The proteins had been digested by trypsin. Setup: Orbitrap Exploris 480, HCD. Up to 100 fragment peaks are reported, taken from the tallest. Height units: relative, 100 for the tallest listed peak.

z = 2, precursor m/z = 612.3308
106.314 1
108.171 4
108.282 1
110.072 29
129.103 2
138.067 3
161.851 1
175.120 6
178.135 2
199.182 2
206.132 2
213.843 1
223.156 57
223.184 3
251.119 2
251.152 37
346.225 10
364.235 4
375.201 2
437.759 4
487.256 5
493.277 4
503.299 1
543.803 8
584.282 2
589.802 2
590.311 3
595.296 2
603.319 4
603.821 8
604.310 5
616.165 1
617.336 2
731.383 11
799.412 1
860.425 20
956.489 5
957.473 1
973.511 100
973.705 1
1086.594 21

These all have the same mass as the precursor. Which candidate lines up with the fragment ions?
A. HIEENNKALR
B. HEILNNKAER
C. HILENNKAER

(C)

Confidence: 0.99
Assigned peaks:
110.07: immonium H
175.12: y1
223.16: a2
251.15: b2
346.23: b3-H2O
364.24: b3
375.20: y3
487.26: y8^2
493.28: b4
503.30: y4
543.80: y9^2
603.32: precursor-H2O^2
603.82: precursor-NH3^2
617.34: y5
731.38: y6
860.43: y7
956.49: y8-NH3
973.51: y8
1086.59: y9